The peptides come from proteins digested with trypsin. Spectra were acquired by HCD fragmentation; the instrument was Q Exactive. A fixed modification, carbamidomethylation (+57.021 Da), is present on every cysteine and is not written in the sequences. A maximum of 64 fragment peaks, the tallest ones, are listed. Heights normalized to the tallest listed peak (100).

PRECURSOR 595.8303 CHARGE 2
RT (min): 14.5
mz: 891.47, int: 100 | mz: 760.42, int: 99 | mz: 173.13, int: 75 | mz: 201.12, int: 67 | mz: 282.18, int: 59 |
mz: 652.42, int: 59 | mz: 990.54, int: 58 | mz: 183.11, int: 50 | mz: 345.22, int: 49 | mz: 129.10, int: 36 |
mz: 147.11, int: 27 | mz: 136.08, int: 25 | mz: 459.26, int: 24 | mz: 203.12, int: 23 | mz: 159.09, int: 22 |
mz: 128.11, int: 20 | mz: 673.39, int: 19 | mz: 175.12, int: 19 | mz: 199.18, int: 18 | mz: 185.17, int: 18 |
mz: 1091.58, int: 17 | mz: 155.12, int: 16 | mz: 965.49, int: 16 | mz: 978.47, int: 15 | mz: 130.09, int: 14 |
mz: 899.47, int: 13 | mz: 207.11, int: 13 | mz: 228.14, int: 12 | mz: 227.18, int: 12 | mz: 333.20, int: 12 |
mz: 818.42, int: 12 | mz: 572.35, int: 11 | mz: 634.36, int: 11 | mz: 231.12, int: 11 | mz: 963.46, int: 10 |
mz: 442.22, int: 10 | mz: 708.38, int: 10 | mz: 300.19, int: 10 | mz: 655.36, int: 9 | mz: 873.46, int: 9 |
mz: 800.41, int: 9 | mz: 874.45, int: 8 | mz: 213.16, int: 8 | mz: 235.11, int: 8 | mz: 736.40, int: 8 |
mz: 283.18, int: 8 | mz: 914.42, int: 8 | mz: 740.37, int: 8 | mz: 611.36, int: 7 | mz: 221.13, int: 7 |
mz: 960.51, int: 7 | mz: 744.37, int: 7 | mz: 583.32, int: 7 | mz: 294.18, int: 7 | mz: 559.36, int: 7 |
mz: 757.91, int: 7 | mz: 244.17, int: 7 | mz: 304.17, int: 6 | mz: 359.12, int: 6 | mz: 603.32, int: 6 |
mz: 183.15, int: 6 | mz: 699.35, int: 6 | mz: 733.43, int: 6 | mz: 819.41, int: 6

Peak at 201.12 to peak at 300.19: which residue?
Taking the difference yields 99.07, in agreement with valine (V), residue mass 99.07.

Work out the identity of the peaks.
147.11 is y1; 345.22 is y3; 459.26 is y4; 572.35 is y5; 673.39 is y6; 760.42 is y7; 891.47 is y8; 990.54 is y9; 1091.58 is y10; 201.12 is b2; 300.19 is b3; 129.10 is y1-18; 130.09 is y1-17; 873.46 is y8-18; 874.45 is y8-17; 183.11 is b2-18; 282.18 is b3-18; 173.13 is a2; 203.12 is internal-VM-28; 228.14 is internal-IN; 231.12 is internal-VM

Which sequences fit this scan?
{"VTVMSTINPTK": "99%"}

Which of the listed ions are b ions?
b2 and b3.